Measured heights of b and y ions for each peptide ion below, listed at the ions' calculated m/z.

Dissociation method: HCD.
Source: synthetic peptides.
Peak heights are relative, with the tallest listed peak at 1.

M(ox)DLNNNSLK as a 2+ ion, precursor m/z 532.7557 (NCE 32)
[689.358,1.000] (y(6)); [263.070,0.600] (b(2)); [802.442,0.520] (y(7)); [147.113,0.340] (y(1)); [376.154,0.330] (b(3))
[575.315,0.320] (y(5)); [917.469,0.270] (y(8)); [347.229,0.160] (y(3)); [461.272,0.140] (y(4)); [260.197,0.120] (y(2))
[401.725,0.040] (y(7) 2+); [490.197,0.040] (b(4)); [604.240,0.030] (b(5)); [805.315,0.020] (b(7)); [718.282,0.010] (b(6))

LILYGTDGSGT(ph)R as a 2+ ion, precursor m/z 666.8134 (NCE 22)
[993.367,1.000] (y(9)); [830.304,0.900] (y(8)); [1106.451,0.890] (y(10)); [553.729,0.880] (y(10) 2+); [227.175,0.830] (b(2))
[340.259,0.530] (b(3)); [503.323,0.180] (b(4)); [773.283,0.160] (y(7)); [672.235,0.130] (y(6)); [557.208,0.100] (y(5))
[610.271,0.100] (y(11) 2+); [497.187,0.090] (y(9) 2+); [175.119,0.070] (y(1)); [776.419,0.060] (b(7)); [560.344,0.050] (b(5))

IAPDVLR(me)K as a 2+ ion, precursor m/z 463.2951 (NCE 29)
[371.235,1.000] (y(6) 2+); [741.462,0.260] (y(6)); [406.753,0.130] (y(7) 2+); [644.409,0.110] (y(5)); [529.382,0.090] (y(4))
[185.128,0.080] (b(2)); [430.314,0.030] (y(3)); [812.499,0.020] (y(7)); [322.708,0.010] (y(5) 2+)

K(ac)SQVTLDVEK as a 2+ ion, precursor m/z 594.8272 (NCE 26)
[704.383,1.000] (y(6)); [931.509,0.920] (y(8)); [258.145,0.790] (b(2)); [1018.542,0.750] (y(9)); [803.451,0.740] (y(7))
[586.320,0.640] (b(5)); [386.203,0.420] (b(3)); [485.272,0.330] (b(4)); [490.251,0.260] (y(4)); [603.335,0.250] (y(5))
[375.224,0.210] (y(3)); [276.155,0.200] (y(2)); [147.113,0.170] (y(1)); [913.499,0.120] (b(8)); [814.430,0.100] (b(7))
[466.258,0.060] (y(8) 2+); [1042.542,0.050] (b(9)); [699.404,0.040] (b(6))

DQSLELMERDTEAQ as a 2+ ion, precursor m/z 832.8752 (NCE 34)
[147.076,1.000] (y(1)); [244.093,0.890] (b(2)); [1092.499,0.550] (y(9)); [979.415,0.540] (y(8)); [1221.542,0.490] (y(10))
[218.114,0.420] (y(2)); [331.125,0.400] (b(3)); [848.374,0.330] (y(7)); [719.332,0.210] (y(6)); [1421.658,0.190] (y(12))
[1217.547,0.140] (b(10)); [1334.626,0.120] (y(11)); [573.251,0.110] (b(5)); [1447.637,0.090] (b(12)); [946.419,0.060] (b(8))
[444.209,0.050] (b(4)); [1102.520,0.050] (b(9)); [1318.594,0.050] (b(11)); [686.336,0.020] (b(6))

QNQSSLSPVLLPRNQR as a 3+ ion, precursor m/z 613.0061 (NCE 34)
[733.926,1.000] (y(13) 2+); [590.352,0.920] (y(10) 2+); [690.410,0.750] (y(12) 2+); [546.835,0.670] (y(9) 2+); [646.893,0.470] (y(11) 2+)
[797.955,0.410] (y(14) 2+); [243.109,0.210] (b(2)); [175.119,0.180] (y(1)); [854.976,0.100] (y(15) 2+); [670.374,0.070] (y(5))
[448.775,0.060] (y(7) 2+); [335.691,0.050] (y(5) 2+); [392.233,0.050] (y(6) 2+); [371.167,0.040] (b(3)); [417.220,0.040] (y(3))
[1092.664,0.040] (y(9)); [303.178,0.020] (y(2)); [498.309,0.020] (y(8) 2+); [896.542,0.020] (y(7)); [1292.780,0.020] (y(11))

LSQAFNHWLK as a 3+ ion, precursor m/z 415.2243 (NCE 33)
[147.113,1.000] (y(1)); [915.484,0.875] (y(7)); [446.276,0.625] (y(3)); [844.446,0.472] (y(6)); [260.197,0.444] (y(2))
[697.378,0.431] (y(5)); [583.335,0.403] (y(4)); [201.123,0.347] (b(2)); [458.245,0.264] (y(7) 2+); [565.791,0.208] (y(9) 2+)
[422.727,0.167] (y(6) 2+); [349.193,0.097] (y(5) 2+); [292.171,0.056] (y(4) 2+); [984.469,0.056] (b(8)); [522.275,0.028] (y(8) 2+)
[798.389,0.014] (b(7))